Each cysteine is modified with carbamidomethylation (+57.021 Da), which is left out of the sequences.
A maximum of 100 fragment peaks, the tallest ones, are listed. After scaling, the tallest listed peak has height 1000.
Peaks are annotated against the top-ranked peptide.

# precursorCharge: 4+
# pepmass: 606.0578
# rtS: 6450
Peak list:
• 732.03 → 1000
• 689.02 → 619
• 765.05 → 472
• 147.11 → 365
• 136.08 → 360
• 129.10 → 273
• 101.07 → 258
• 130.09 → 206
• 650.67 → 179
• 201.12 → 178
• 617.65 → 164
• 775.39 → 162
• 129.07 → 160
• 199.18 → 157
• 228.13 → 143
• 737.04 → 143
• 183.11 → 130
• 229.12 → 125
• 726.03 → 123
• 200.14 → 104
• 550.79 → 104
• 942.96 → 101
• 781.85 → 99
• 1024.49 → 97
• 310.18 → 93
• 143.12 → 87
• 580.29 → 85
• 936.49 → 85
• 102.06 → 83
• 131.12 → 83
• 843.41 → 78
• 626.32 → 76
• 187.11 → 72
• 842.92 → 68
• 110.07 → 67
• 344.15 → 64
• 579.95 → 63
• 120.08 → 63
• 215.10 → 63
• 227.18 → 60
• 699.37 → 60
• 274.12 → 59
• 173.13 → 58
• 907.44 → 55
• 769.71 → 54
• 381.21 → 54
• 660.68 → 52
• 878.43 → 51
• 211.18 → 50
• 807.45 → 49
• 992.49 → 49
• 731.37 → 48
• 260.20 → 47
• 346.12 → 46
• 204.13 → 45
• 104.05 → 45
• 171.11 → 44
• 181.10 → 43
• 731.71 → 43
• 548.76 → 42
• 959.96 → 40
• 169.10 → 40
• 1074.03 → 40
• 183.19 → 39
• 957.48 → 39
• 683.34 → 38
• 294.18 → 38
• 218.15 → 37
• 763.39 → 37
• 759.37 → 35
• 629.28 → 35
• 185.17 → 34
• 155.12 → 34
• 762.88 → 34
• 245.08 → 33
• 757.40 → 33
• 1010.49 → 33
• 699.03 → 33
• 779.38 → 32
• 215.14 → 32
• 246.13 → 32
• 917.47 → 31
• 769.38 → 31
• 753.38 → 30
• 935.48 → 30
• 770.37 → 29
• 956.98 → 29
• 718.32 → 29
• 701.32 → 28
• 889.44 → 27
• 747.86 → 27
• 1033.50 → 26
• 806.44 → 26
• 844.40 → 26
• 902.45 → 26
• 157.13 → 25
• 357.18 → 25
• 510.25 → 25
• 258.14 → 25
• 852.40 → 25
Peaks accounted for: y1 +K at 147.11; y2 +Y at 310.18; y3 +A at 381.21; y4 +E at 510.25; y9 at 1010.49; y11 2+ +IQ at 626.32; y13 2+ +NE at 747.86; y15 3+ +SR at 579.95; y16 3+ +I at 617.65; y17 3+ +V at 650.67; y18 3+ +D at 689.02; y19 3+ +E at 732.03; y20 3+ +V at 765.05; b2 +GA at 129.07; b3 +V at 228.13; b4 +E at 357.18; y1-H2O at 129.10; y1-NH3 at 130.09; y16-NH3 2+ at 917.47; b8-H2O at 753.38; a2 at 101.07; a3 at 200.14; internal-AV-CO at 143.12; internal-AV at 171.11; internal-IS-CO at 173.13; internal-IS-H2O at 183.11; internal-DV-CO at 187.11; internal-IS at 201.12; internal-DV at 215.10; internal-VE at 229.12; internal-ED at 245.08; internal-VED at 344.15; imm E at 102.06; imm Y at 136.08; y15 3+ 13C at 580.29
Possible sequences:
1. GAVEDVISRNEIQGRSAEEAYK (0.99)
Monoisotopic mass: 2420.1932 Da; Cleavages seen: 13 of 21; Protein match: NF-kappa-B-repressing factor (NKRF, O15226)

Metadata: The sample under study is from Homo sapiens. The sample: material: colorectal tissue, microdissected cells (FFPE); clinical group: adenoma. Protein cleavage by trypsin. Ions fragmented via HCD.